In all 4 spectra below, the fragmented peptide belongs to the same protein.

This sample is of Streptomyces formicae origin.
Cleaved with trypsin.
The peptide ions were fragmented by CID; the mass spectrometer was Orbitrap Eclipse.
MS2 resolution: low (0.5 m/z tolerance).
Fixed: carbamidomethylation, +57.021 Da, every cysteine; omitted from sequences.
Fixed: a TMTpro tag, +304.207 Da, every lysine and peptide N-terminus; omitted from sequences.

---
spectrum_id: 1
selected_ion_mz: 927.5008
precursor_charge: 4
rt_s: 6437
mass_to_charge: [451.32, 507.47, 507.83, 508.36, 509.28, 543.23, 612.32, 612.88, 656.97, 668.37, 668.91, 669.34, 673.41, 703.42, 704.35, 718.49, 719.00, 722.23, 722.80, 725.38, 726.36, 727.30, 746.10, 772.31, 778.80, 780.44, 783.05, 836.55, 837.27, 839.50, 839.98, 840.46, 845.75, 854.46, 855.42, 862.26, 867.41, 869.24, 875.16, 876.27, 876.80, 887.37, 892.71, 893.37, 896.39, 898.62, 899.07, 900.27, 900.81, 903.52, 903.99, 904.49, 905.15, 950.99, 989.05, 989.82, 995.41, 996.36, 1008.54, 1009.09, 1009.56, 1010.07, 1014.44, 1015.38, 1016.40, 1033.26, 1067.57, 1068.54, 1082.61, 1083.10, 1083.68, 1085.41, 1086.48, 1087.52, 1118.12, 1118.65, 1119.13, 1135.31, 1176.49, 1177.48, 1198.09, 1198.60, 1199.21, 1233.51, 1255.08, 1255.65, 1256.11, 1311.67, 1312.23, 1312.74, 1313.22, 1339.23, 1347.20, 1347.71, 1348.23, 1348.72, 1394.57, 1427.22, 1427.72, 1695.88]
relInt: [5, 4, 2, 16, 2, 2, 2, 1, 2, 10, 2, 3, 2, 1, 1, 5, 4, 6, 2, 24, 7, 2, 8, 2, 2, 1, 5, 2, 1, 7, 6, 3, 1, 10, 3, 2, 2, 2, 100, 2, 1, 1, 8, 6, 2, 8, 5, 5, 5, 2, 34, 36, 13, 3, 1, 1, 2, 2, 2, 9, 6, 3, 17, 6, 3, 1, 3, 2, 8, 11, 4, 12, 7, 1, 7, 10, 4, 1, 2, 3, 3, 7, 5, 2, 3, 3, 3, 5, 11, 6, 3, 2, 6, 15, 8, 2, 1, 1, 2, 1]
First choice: EKFPLIVELEPLFACNLACEGCGK (almost certain)
Ions assigned: 451.32 is y1+, 508.36 is y2+, 509.28 is y2+ isotope, 543.23 is y7++, 668.37 is y3+, 668.91 is b6++, 718.49 is b7++, 725.38 is y4+, 726.36 is y4+ isotope, 783.05 is b8++, 839.50 is b9++, 854.46 is y5+, 855.42 is y5+ isotope, 904.49 is b10++, 950.99 is y14++, 1009.09 is b12++, 1014.44 is y6+, 1067.57 is y7-H2O+, 1083.10 is b13++, 1085.41 is y7+, 1086.48 is y7+ isotope, 1118.65 is b14++, 1198.09 is b15++, 1198.60 is y8+, 1312.23 is b17++, 1312.74 is y9+, 1347.71 is y21++ or b18++

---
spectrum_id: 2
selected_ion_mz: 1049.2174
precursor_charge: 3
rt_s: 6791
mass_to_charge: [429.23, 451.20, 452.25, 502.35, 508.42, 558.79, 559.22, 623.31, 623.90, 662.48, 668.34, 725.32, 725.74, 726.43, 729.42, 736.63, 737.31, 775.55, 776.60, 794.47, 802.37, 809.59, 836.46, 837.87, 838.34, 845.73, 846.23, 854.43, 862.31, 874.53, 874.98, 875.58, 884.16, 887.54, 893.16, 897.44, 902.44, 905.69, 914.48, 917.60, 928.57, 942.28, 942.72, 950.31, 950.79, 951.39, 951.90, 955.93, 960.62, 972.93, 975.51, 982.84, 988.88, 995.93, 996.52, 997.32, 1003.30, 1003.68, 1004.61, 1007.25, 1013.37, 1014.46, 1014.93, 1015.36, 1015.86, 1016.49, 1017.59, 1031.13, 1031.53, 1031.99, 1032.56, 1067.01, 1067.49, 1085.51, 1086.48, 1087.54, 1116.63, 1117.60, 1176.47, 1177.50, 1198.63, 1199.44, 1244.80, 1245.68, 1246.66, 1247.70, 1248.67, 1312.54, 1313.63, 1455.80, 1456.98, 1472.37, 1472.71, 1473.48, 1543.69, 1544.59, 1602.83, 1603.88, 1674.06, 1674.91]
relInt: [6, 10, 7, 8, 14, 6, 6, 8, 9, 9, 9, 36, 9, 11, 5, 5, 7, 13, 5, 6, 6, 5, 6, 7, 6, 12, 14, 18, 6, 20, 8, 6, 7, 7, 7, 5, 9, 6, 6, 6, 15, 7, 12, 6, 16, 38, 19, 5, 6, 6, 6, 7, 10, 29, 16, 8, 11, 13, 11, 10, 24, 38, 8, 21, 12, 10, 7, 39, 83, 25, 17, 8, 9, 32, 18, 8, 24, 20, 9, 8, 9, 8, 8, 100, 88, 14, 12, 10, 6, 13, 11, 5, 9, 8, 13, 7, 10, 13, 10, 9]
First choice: FPLIVELEPLFACNLACEGCGK (almost certain)
Ions assigned: 451.20 is y1+, 508.42 is y2+, 662.48 is b3+, 668.34 is y3+, 725.32 is y4+, 775.55 is b4+, 776.60 is b4+ isotope, 836.46 is y5-H2O+, 846.23 is y12++, 854.43 is y5+, 874.53 is b5+, 902.44 is y13++, 917.60 is b13++, 951.39 is y14++, 996.52 is y6-H2O+, 997.32 is y6-H2O+ isotope, 1003.68 is b6+, 1014.46 is y6+, 1015.86 is y15++, 1031.53 is b15++, 1067.49 is y7-H2O+, 1085.51 is y7+, 1086.48 is y7+ isotope, 1116.63 is b7+, 1117.60 is b7+ isotope, 1198.63 is y8+, 1199.44 is y8+ isotope, 1245.68 is b8+, 1246.66 is b8+ isotope, 1312.54 is y9+, 1313.63 is y9+ isotope, 1455.80 is b10+, 1456.98 is b10+ isotope, 1472.71 is y10+, 1543.69 is y11+, 1544.59 is y11+ isotope, 1602.83 is b11+, 1674.06 is b12+, 1674.91 is b12+ isotope

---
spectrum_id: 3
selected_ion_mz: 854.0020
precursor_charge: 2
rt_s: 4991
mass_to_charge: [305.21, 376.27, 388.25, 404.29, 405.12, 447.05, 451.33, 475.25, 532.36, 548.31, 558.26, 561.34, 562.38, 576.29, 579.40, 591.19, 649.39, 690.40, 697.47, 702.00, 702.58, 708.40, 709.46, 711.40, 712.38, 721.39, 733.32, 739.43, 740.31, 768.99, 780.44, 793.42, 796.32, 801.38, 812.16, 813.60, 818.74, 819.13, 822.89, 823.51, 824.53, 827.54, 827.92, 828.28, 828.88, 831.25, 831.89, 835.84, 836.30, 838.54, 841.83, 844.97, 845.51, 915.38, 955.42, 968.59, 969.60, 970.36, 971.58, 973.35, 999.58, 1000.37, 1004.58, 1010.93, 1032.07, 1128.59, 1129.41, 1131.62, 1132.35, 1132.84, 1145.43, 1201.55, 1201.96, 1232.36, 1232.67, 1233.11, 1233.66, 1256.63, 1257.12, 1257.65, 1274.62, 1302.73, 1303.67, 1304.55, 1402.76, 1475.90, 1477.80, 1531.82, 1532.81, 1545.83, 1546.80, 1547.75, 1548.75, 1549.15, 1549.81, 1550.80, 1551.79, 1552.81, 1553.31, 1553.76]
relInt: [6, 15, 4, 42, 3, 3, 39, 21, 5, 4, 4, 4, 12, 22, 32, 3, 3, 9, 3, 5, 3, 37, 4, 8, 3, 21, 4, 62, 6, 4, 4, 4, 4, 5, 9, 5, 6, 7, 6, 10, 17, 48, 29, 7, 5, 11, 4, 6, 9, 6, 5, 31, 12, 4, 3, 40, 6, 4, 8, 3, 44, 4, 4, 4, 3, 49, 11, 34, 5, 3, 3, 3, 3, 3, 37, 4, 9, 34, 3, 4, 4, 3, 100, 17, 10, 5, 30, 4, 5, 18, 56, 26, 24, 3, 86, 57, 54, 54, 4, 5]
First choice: VATYLFEQK (almost certain)
Ions assigned: 376.27 is a1+, 404.29 is b1+, 405.12 is b1+ isotope, 451.33 is y1+, 475.25 is b2+, 548.31 is a3+, 558.26 is b3-H2O+, 561.34 is y2-H2O+, 562.38 is y2-NH3+, 576.29 is b3+, 579.40 is y2+, 690.40 is y3-H2O+, 708.40 is y3+, 709.46 is y3+ isotope, 711.40 is a4+, 721.39 is b4-H2O+, 739.43 is b4+, 740.31 is b4+ isotope, 824.53 is a5+, 838.54 is y4-NH3+, 844.97 is p-H2O++, 968.59 is y5+, 969.60 is y5+ isotope, 971.58 is a6+, 999.58 is b6+, 1128.59 is b7+, 1129.41 is b7+ isotope, 1131.62 is y6+, 1232.67 is y7+, 1256.63 is b8+, 1303.67 is y8+, 1304.55 is y8+ isotope

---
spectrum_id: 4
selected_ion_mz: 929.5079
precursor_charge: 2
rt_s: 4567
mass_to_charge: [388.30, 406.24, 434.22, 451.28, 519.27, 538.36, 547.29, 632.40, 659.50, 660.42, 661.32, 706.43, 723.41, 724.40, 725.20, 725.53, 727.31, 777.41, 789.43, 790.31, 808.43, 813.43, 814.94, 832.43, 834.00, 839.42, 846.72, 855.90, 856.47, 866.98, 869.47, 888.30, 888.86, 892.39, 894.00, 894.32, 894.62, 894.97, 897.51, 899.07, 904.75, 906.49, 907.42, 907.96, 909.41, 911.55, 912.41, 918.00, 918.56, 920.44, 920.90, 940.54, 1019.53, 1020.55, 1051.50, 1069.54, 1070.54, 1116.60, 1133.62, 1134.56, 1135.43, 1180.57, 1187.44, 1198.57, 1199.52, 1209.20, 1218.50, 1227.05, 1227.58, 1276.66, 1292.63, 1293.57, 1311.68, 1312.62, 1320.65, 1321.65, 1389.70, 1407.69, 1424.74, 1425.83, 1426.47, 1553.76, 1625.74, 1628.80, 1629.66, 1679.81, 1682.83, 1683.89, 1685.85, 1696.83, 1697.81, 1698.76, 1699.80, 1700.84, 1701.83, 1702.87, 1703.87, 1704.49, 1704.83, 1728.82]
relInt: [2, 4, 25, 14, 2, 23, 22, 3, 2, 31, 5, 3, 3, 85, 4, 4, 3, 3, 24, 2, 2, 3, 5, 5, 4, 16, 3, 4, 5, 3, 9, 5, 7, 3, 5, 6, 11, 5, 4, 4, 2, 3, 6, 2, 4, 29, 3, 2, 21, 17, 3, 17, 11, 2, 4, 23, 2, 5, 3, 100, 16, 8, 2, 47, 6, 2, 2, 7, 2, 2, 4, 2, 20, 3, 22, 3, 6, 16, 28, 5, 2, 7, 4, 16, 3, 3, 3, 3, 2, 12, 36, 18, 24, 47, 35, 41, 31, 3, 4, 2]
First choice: ELIEETDWSK (almost certain)
Ions assigned: 406.24 is a1+, 434.22 is b1+, 451.28 is y1+, 519.27 is a2+, 538.36 is y2+, 547.29 is b2+, 632.40 is a3+, 660.42 is b3+, 661.32 is b3+ isotope, 706.43 is y3-H2O+, 724.40 is y3+, 789.43 is b4+, 790.31 is b4+ isotope, 839.42 is y4+, 918.56 is b5+, 920.44 is p-H2O++, 940.54 is y5+, 1019.53 is b6+, 1020.55 is b6+ isotope, 1051.50 is y6-H2O+, 1069.54 is y6+, 1070.54 is y6+ isotope, 1116.60 is b7-H2O+, 1134.56 is b7+, 1135.43 is b7+ isotope, 1180.57 is y7-H2O+, 1198.57 is y7+, 1199.52 is y7+ isotope, 1292.63 is a8+, 1311.68 is y8+, 1312.62 is y8+ isotope, 1320.65 is b8+, 1321.65 is b8+ isotope, 1389.70 is b9-H2O+, 1407.69 is b9+, 1424.74 is y9+, 1425.83 is y9+ isotope

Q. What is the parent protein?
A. Radical SAM protein required for addition of adenosine to hopane skeleton, HpnH (KY5_7139, A0A291QKV4).

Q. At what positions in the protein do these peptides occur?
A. VATYLFEQK (11-19), EKFPLIVELEPLFACNLACEGCGK (24-47), FPLIVELEPLFACNLACEGCGK (26-47), ELIEETDWSK (285-294).

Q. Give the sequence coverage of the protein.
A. 43 of 340 amino acid residues (13%).